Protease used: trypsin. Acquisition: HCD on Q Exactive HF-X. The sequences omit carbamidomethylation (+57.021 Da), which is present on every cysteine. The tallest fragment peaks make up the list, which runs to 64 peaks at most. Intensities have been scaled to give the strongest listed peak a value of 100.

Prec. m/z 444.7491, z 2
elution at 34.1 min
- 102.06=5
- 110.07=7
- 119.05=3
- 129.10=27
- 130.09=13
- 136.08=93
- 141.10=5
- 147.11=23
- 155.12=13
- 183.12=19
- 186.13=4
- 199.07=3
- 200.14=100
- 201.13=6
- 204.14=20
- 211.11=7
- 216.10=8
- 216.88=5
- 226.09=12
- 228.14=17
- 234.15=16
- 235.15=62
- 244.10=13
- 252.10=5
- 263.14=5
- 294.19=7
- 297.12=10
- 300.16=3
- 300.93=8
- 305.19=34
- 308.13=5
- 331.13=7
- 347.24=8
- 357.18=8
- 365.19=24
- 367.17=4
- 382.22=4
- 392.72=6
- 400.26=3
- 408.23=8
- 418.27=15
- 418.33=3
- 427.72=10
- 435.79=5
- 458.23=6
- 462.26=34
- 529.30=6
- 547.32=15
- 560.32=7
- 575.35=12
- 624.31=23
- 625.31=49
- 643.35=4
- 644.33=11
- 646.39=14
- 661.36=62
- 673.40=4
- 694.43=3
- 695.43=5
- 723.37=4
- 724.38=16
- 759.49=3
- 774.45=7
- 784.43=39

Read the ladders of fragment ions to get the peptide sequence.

A neutral mass of 887.484 Da follows from the precursor at m/z 444.7491 with charge 2+.

We read the y series from the C-terminus, starting from water plus a proton (19.018):
y1 147.11: +128.09 = K
y2 204.14: +57.03 = G
y3 305.19: +101.05 = T
y4 418.27: +113.08 = L/I
y5 547.32: +129.05 = E
y6 661.36: +114.04 = N
y7 774.45: +113.09 = L/I
What is left from the last y ion to MH+: 114.04 = N

Calculated mass 887.471 Da; matched peptide NLNELTGK. The mass differences alone cannot distinguish L from I.

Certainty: near certain
Marked peaks: {"147.11": "y(1)", "204.14": "y(2)", "305.19": "y(3)", "418.27": "y(4)", "547.32": "y(5)", "661.36": "y(6)", "774.45": "y(7)", "228.14": "b(2)", "129.10": "y(1)-18", "130.09": "y(1)-17", "186.13": "y(2)-18", "400.26": "y(4)-18", "201.13": "y(4)-17^2", "529.30": "y(5)-18", "643.35": "y(6)-18", "644.33": "y(6)-17", "211.11": "b(2)-17", "724.38": "b(7)-18", "200.14": "a(2)", "357.18": "LNE internal", "458.23": "NELT internal", "102.06": "imm(E)"}
Likely also present: ENAIDLSK, charge 2, m/z 445.24; its peaks: y(2) 234.15, b(2) 244.10, y(3) 347.24, y(4) 462.26, y(5) 575.35, y(6) 646.39